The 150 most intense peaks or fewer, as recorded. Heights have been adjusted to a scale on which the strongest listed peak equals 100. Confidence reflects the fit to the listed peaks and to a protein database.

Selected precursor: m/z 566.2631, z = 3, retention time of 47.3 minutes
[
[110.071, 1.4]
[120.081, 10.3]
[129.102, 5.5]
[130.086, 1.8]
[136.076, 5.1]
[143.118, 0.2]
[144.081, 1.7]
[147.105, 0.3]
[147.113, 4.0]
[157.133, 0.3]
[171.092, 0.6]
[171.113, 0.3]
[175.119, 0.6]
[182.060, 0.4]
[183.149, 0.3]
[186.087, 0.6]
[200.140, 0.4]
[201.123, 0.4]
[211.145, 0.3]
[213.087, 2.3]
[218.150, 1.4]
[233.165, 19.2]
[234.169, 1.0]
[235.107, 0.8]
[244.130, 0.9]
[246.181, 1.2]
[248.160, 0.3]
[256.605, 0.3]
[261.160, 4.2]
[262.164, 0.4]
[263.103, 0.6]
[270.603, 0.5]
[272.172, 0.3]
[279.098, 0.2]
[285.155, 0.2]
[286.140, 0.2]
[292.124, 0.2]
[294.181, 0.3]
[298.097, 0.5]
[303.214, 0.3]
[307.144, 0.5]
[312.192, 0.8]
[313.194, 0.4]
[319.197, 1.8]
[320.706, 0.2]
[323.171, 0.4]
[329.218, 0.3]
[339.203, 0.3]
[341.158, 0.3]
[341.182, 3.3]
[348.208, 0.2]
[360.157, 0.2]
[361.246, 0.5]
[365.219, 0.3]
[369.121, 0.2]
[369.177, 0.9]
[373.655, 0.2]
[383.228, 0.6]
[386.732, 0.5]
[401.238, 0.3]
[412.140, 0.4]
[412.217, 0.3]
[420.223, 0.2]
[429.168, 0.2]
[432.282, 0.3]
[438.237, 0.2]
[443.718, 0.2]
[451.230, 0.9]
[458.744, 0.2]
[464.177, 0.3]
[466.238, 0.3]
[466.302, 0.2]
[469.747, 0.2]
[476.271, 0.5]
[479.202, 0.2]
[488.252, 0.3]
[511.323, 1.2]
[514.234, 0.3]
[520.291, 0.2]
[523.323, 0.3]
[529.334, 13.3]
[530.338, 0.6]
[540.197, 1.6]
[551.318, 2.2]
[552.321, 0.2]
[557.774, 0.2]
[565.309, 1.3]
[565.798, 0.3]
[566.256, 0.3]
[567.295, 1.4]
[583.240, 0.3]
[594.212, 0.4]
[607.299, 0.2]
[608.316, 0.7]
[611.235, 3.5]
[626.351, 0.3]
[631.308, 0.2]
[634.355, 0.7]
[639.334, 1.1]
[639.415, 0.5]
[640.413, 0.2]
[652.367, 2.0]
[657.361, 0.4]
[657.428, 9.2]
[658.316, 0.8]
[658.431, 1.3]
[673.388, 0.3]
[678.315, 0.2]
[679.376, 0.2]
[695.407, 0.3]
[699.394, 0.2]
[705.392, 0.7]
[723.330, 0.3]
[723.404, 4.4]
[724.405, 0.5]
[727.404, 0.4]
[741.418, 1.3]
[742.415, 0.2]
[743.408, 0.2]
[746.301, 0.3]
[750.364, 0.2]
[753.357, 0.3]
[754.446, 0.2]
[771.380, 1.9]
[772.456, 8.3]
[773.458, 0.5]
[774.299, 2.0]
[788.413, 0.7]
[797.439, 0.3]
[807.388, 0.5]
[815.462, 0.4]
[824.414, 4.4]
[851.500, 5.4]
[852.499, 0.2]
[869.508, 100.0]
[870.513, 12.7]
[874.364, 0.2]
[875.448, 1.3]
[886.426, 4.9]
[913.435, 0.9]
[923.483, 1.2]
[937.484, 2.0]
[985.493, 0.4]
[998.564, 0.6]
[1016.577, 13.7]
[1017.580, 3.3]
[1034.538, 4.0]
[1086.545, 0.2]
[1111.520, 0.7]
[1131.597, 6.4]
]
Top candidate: C[+57.0215]HNQAYVGQYDLTK (0.90)
PTMs: carbamidomethylation on C1; Molecular formula: C73H109N21O24S; Theoretical neutral mass: 1695.7675 Da; Matched intensity: 11%; Bonds covered: 11 of 13; Neutral mass: 1695.767 Da; Termini: one end was not made by the enzyme; Residues whose order the peaks leave open: C1-H2, G8-Q9
Marked peaks: 129.102 -> y1-H2O | 136.076 -> Y immonium | 824.414 -> y7 | 147.113 -> y1 | 611.235 -> b5 | 774.299 -> b6 | 130.086 -> y1-NH3 | 540.197 -> b4 | 110.071 -> H immonium | 923.483 -> y8 | 639.334 -> y5 | 270.603 -> b4²⁺ | 298.097 -> b2 | 807.388 -> y7-NH3 | 476.271 -> y4 | 361.246 -> y3 | 594.212 -> b5-NH3 | 412.140 -> b3 | 248.160 -> y2 | 583.240 -> a5 | 746.301 -> a6 | 1086.545 -> y9 | 750.364 -> y6-NH3

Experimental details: Sonication lysis, ultracentrifugation into soluble and membrane fractions, RapiGest, reduction/alkylation, Trypsin/LysC digestion, C18 stage tip; nanoLC C18 150 min gradient on Orbitrap Exploris 480, DDA top10 HCD. Proteins were digested with trypsin. The experiment used Orbitrap Exploris 480 as its mass spectrometer.